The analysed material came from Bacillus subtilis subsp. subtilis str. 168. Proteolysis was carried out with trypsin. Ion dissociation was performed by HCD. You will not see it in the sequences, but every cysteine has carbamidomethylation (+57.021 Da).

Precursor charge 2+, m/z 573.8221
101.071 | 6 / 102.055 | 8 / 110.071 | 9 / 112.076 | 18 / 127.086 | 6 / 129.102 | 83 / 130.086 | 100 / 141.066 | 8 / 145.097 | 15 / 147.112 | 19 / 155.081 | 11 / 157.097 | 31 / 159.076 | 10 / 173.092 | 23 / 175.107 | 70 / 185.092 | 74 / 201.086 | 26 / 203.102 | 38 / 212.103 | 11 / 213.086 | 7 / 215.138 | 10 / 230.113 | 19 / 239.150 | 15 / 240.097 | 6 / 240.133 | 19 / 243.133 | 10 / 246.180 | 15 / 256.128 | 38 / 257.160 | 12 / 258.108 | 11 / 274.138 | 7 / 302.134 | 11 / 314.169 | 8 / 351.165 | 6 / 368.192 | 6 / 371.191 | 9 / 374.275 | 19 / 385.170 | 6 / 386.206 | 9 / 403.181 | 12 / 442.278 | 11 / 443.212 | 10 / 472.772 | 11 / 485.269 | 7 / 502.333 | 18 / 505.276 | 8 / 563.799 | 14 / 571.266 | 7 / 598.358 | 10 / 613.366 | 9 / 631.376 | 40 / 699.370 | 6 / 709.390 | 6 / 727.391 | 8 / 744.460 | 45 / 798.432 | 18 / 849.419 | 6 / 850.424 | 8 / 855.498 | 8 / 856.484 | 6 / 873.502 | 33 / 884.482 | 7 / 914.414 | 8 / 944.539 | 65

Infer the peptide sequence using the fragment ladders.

At charge 2+, a precursor m/z of 573.8221 gives a neutral mass of 1145.630 Da.

y series, read from the C-terminus, starting from water plus a proton (19.018):
y1 147.112: +128.094 = K
y2 246.180: +99.068 = V
y3 374.275: +128.095 = K
y4 502.333: +128.058 = Q
y5 631.376: +129.043 = E
y6 744.460: +113.084 = L/I
y7 873.502: +129.042 = E
y8 944.539: +71.037 = A
From: last y ion; to: whole peptide (MH+); difference: 202.10 = maybe T + T

b fragments, read from the N-terminus, starting with one proton (1.007):
b2 203.102: +202.095 = a mass that would fit A + M, or T + T
b3 274.138: +71.036 = A
b4 403.181: +129.043 = E

These singly charged ions give only part of the sequence: [gap 202.095]AELEQKVK. L is written for L/I.

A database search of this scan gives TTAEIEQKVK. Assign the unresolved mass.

202.095 Da is TT, whose residues add up to 202.095.
The peptide's calculated mass is 1145.629 Da.

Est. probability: 0.99
Labelled peaks: 147.112 -> y(1)+, 246.180 -> y(2)+, 374.275 -> y(3)+, 502.333 -> y(4)+, 631.376 -> y(5)+, 744.460 -> y(6)+, 873.502 -> y(7)+, 944.539 -> y(8)+, 472.772 -> y(8)++, 203.102 -> b(2)+, 274.138 -> b(3)+, 403.181 -> b(4)+, 129.102 -> y(1)-H2O+, 130.086 -> y(1)-NH3+, 613.366 -> y(5)-H2O+, 855.498 -> y(7)-H2O+, 185.092 -> b(2)-H2O+, 256.128 -> b(3)-H2O+, 385.170 -> b(4)-H2O+, 175.107 -> a(2)+, 145.097 -> internal-TA-CO, 155.081 -> internal-TA-H2O, 173.092 -> internal-TA, 201.086 -> internal-AE, 215.138 -> internal-EI-CO, 230.113 -> internal-EQ-CO, 240.097 -> internal-EQ-H2O, 243.133 -> internal-EI, 257.160 -> internal-QK, 258.108 -> internal-EQ, 302.134 -> internal-TAE, 314.169 -> internal-AEI, 371.191 -> internal-IEQ, 443.212 -> internal-AEIE, 485.269 -> internal-EQKV, 101.071 -> imm(Q), 102.055 -> imm(E)